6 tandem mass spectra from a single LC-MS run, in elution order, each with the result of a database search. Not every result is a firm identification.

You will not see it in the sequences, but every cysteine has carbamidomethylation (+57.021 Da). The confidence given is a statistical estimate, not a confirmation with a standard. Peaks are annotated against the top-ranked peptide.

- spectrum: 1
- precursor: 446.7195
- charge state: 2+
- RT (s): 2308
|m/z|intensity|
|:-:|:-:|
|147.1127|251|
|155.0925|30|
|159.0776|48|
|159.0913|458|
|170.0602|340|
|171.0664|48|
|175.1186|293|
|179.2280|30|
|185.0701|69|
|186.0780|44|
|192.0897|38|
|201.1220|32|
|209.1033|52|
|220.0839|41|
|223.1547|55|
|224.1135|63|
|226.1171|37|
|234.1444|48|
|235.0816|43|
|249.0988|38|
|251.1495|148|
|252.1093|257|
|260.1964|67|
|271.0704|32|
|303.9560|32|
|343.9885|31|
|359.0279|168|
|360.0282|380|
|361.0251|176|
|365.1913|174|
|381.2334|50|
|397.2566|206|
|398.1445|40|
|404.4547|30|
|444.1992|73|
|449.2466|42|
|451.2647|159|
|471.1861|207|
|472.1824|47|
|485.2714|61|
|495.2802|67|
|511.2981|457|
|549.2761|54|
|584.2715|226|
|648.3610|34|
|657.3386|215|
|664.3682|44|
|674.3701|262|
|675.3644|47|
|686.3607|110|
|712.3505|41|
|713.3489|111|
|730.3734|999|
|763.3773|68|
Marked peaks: none
Candidate sequences: unidentified

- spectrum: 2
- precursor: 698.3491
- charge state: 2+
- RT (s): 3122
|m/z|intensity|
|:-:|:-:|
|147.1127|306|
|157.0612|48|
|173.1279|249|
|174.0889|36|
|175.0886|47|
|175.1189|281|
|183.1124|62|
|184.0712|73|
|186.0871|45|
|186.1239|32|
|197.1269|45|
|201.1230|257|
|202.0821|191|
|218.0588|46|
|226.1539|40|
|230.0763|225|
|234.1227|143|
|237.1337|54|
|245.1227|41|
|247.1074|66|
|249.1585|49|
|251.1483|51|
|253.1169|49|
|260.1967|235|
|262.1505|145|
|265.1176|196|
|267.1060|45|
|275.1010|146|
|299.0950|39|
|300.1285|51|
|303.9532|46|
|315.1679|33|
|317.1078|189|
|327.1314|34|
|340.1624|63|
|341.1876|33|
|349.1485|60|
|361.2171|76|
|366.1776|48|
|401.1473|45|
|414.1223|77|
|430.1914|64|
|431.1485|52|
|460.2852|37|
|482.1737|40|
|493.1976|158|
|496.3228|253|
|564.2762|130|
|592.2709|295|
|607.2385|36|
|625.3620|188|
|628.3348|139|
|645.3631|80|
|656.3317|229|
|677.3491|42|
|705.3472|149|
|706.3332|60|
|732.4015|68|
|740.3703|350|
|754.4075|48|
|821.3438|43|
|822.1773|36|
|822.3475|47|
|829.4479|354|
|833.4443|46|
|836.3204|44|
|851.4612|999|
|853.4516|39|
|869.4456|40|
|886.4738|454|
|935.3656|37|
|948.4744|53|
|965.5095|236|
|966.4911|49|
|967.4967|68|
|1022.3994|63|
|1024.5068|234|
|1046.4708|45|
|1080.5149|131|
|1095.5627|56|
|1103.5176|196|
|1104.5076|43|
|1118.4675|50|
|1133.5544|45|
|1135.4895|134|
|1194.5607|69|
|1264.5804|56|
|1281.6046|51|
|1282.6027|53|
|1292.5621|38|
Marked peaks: none
Candidate sequences: no reliable match

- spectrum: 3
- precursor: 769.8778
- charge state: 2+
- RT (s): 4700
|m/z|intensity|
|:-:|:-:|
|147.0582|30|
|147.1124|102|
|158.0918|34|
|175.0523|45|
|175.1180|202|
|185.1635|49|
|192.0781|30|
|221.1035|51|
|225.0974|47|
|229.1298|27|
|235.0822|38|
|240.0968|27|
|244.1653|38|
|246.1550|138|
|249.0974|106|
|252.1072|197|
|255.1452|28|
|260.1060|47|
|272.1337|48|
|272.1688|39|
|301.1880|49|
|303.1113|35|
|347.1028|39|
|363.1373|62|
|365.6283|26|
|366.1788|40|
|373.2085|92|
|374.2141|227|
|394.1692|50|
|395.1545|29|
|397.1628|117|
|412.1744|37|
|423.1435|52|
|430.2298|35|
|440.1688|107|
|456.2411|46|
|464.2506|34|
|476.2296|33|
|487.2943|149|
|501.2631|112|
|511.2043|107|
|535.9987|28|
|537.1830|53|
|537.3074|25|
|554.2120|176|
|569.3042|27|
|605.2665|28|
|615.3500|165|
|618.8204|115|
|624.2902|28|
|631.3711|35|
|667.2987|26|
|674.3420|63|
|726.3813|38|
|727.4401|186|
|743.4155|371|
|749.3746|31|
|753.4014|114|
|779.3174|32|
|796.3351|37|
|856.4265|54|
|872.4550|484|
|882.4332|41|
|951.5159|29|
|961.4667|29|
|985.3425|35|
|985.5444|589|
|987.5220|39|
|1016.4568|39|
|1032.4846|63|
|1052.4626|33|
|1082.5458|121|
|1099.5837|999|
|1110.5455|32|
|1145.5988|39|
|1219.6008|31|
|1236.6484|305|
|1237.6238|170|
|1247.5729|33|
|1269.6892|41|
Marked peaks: none
Candidate sequences: unidentified

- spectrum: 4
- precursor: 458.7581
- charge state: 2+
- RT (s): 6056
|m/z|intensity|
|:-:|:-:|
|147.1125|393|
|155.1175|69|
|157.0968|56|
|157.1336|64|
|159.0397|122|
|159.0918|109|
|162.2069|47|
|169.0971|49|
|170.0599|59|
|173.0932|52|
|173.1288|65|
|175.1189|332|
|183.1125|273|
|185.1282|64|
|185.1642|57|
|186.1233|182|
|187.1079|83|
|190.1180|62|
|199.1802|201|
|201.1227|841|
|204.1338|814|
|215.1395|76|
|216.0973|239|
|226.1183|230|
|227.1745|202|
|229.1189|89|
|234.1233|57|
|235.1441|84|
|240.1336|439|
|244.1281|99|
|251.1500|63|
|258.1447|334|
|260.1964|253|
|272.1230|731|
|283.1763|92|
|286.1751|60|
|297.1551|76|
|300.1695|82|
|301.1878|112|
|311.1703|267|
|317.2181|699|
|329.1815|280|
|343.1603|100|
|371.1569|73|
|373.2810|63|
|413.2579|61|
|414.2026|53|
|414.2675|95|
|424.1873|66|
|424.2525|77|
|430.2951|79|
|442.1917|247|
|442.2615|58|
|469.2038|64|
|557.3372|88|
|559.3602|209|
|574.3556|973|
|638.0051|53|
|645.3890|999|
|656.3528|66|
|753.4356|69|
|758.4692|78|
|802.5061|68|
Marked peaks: 147.1125 y1 +K | 260.1964 y2 +L | 373.2810 y3 +L | 430.2951 y4 +G | 645.3890 y6 +SQ | 272.1230 b3 +EAA | 469.2038 b5-H2O | 173.0932 a2 | 244.1281 a3
Candidate sequences:
#1 EAASQGLLK (55%)
#2 anything else (45%)

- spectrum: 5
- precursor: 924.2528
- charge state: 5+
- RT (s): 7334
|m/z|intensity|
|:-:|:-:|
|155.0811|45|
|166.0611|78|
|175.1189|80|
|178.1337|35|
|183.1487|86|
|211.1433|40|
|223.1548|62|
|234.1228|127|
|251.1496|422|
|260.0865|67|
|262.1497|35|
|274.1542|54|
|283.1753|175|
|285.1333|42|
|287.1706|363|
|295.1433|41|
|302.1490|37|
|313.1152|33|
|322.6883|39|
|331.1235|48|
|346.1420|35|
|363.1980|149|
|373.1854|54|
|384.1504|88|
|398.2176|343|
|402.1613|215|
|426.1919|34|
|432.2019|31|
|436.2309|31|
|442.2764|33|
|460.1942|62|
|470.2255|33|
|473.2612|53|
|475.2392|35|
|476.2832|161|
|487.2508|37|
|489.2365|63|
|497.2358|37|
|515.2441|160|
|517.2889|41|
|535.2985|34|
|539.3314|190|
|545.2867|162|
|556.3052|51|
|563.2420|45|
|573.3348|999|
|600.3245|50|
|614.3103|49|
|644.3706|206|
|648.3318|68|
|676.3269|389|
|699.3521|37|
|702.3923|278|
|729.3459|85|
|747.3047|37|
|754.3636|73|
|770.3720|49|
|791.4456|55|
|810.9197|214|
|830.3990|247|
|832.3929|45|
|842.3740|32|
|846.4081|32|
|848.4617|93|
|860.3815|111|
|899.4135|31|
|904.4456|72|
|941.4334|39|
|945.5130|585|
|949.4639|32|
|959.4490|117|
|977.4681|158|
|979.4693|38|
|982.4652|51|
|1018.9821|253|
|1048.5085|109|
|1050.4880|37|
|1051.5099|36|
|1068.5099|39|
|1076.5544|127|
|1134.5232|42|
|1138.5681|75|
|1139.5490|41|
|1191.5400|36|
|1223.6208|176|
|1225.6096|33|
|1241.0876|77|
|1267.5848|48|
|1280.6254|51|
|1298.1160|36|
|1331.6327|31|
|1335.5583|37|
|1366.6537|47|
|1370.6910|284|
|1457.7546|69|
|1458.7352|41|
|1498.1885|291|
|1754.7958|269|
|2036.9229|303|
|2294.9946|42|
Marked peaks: none
Candidate sequences: unidentified

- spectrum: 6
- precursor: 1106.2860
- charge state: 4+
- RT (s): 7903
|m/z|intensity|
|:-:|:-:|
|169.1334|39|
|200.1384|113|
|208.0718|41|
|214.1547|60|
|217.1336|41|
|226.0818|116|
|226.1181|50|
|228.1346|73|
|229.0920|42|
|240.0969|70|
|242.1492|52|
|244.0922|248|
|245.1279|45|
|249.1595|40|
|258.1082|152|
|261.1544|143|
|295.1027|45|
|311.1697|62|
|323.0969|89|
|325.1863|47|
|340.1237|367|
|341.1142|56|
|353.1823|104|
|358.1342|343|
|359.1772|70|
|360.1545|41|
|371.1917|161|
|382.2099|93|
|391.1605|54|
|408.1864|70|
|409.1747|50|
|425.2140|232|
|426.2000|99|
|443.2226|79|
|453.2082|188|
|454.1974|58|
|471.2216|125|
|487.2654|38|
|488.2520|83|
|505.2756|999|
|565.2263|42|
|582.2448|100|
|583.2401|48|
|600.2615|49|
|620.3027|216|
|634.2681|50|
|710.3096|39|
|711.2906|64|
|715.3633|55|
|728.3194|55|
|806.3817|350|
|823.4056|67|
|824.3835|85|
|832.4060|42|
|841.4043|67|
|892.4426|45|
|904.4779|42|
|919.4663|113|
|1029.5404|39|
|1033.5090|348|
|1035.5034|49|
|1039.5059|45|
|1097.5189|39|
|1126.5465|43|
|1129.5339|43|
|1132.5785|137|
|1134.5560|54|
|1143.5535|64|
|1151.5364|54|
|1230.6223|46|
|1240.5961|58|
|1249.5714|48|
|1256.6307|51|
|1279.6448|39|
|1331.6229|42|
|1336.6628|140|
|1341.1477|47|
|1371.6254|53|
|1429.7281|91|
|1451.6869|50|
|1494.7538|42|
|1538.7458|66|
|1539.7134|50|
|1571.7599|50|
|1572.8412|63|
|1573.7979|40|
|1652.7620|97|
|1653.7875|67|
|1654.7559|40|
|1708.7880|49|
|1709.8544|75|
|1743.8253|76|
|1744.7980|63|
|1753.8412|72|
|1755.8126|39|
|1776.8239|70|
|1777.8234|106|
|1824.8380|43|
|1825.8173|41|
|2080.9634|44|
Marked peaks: none
Candidate sequences: unassigned

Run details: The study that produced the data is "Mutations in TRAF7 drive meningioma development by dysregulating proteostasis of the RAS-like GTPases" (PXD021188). The biological source of the sample is Homo sapiens. Tryptic digests of meningeal cells; about 3 µg peptides on an Ultimate 3000 RSLCnano with in-house C18 column and 140 min gradient, coupled to a Q Exactive HF; data-dependent top-16 acquisition, positive mode, HCD. Recorded for this sample: material: primary meningeal cells; extract: tryptic digest, total proteome. The protease used was trypsin. MS instrument: Q Exactive HF.